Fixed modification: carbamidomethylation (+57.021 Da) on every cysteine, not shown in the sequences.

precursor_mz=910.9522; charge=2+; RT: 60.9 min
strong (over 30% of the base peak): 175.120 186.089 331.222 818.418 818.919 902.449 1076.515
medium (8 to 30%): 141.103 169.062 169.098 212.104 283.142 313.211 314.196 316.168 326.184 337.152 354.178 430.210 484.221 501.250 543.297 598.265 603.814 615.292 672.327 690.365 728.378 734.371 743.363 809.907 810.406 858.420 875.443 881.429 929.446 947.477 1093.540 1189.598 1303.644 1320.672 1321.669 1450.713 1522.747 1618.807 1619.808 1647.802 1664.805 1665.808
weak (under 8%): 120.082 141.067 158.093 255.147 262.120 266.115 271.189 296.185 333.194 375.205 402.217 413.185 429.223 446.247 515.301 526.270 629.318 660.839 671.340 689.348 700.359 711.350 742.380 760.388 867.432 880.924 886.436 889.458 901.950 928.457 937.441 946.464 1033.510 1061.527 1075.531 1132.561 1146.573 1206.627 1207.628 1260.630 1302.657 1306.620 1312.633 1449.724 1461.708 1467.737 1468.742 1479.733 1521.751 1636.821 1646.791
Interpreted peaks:
- 175.120: y1 +R
- 331.222: y2 +R
- 446.247: y3 +D
- 689.348: y5 +GW
- 760.388: y6 +A
- 946.464: y7 +W
- 1093.540: y8 +F
- 1206.627: y9 +L
- 603.814: y9^2+
- 1320.672: y10 +N
- 660.839: y10^2+
- 1467.737: y11 +F
- 734.371: y11^2+
- 818.418: y13^2+ +PA
- 186.089: b2 +AN
- 283.142: b3 +P
- 354.178: b4 +A
- 501.250: b5 +F
- 615.292: b6 +N
- 728.378: b7 +L
- 875.443: b8 +F
- 1061.527: b9 +W
- 1132.561: b10 +A
- 1189.598: b11 +G
- 1646.791: b14 +WDR
- 313.211: y2-H2O
- 314.196: y2-NH3
- 429.223: y3-NH3
- 671.340: y5-H2O
- 672.327: y5-NH3
- 742.380: y6-H2O
- 743.363: y6-NH3
- 928.457: y7-H2O
- 929.446: y7-NH3
- 1075.531: y8-H2O
- 1076.515: y8-NH3
- 1302.657: y10-H2O
- 1303.644: y10-NH3
- 1449.724: y11-H2O
- 1450.713: y11-NH3
- 1521.751: y12-NH3
- 1618.807: y13-NH3
- 809.907: y13-NH3^2+
- 169.062: b2-NH3
- 266.115: b3-NH3
- 337.152: b4-NH3
- 484.221: b5-NH3
- 598.265: b6-NH3
- 711.350: b7-NH3
- 858.420: b8-NH3
- 158.093: a2
- 255.147: a3
- 326.184: a4
- 901.950: p-H2O^2+
- 902.449: p-NH3^2+
- 141.103: internal PA-CO
- 169.098: internal PA
- 212.104: internal NP
- 262.120: internal FN
- 316.168: internal PAF
- 375.205: internal FNL
- 430.210: internal NPAF
- 543.297: internal PAFNL
- 690.365: internal PAFNLF
- 120.082: imm. F
- 810.406: y13-NH3^2+ 13C
- 818.919: y13^2+ 13C
- 1207.628: y9 13C
- 1321.669: y10 13C
- 1468.742: y11 13C
- 1522.747: y12-NH3 13C
- 1619.808: y13-NH3 13C
- 1647.802: b14 13C
Match: ANPAFNLFWAGWDRR, 0.99
Elemental formula: C86H117N25O20
Precursor error: -0.5 ppm
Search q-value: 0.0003
Protein: Protease 1 (P15636)
Protein positions: 328-342

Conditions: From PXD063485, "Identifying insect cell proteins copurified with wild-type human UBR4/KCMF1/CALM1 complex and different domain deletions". Source species: Trichoplusia ni. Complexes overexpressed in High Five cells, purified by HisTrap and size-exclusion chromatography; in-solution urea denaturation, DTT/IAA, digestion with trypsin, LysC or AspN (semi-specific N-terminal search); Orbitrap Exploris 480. Sample details: strain: High Five cells; material: purified recombinant human UBR4/KCMF1/CALM1 complex with copurified insect proteins; extract: HisTrap affinity and size-exclusion purification. Protease: trypsin. Fragmentation by HCD; spectra measured on Orbitrap Exploris 480.